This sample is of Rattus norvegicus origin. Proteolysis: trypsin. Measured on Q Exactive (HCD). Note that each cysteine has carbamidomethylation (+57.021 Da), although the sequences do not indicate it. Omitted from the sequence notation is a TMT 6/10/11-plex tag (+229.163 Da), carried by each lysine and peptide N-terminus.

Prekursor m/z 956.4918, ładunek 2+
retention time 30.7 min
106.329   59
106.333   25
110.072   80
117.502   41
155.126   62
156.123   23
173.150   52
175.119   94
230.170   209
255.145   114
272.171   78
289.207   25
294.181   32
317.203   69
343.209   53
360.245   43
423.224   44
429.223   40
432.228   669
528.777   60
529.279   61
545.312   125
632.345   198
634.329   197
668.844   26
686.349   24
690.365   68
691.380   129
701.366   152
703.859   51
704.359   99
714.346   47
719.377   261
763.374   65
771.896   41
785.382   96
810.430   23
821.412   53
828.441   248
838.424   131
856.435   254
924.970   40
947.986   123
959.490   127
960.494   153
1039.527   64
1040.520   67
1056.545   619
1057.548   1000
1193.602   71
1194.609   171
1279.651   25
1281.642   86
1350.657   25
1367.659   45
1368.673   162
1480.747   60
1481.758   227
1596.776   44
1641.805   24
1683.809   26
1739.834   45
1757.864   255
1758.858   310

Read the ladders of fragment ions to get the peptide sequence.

Neutral mass 1910.969 Da (precursor m/z 956.4918, 2+).

The y ladder begins at 19.018 (water plus a proton) and is read from the C-terminus:
y1 175.119: +156.101 = R
y2 272.171: +97.052 = P
y3 343.209: +71.038 = A
y(n) 634.329: +291.120 = a gap that could be Q + Y
y(n) 763.374: +129.045 = E
y(n) 959.490: +196.116 = a gap that could be P + V
y(n) 1056.545: +97.055 = P
y(n) 1193.602: +137.057 = H
y(n) 1367.659: +174.057 = tentatively S + S
y(n) 1480.747: +113.088 = L/I
What is left from the last y ion to MH+: 431.23 = a gap that could be A + M, or D + S, after taking off the terminal +229.16

Beginning at a proton (1.007), read the b ions from the N-terminus:
b1 317.203: +316.196 = S with the terminal +229.16
b2 432.228: +115.025 = D
b3 545.312: +113.084 = L/I
b4 632.345: +87.033 = S
b5 719.377: +87.032 = S
b6 856.435: +137.058 = H

Reading, N- to C-terminus: SDLSSHP[gap 196.116]E[gap 291.120]APR (unresolved stretches are given as masses). L = Leu or Ile.

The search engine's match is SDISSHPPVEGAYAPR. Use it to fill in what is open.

196.116 Da is PV, whose residues add up to 196.121.
291.120 Da is GAY, whose residues add up to 291.122.
Total: 1910.969 Da calculated, 1910.969 Da from the precursor.

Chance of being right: 99%
Assigned peaks: [(110.072, "H immonium"), (175.119, "y1"), (230.170, "intact tag"), (255.145, "y2-NH3"), (272.171, "y2"), (289.207, "a1"), (294.181, "internal PPV"), (317.203, "b1"), (343.209, "y3"), (423.224, "internal PPVE"), (432.228, "b2"), (528.777, "y10++"), (529.279, "y10++ M+1"), (545.312, "b3"), (632.345, "b4"), (634.329, "y6"), (691.380, "a5"), (701.366, "b5-H2O"), (703.859, "b12++"), (719.377, "b5"), (763.374, "y7"), (785.382, "b13++"), (828.441, "a6"), (838.424, "b6-H2O"), (856.435, "b6"), (959.490, "y9"), (960.494, "y9 M+1"), (1039.527, "y10-NH3"), (1056.545, "y10"), (1193.602, "y11"), (1367.659, "y13"), (1480.747, "y14")]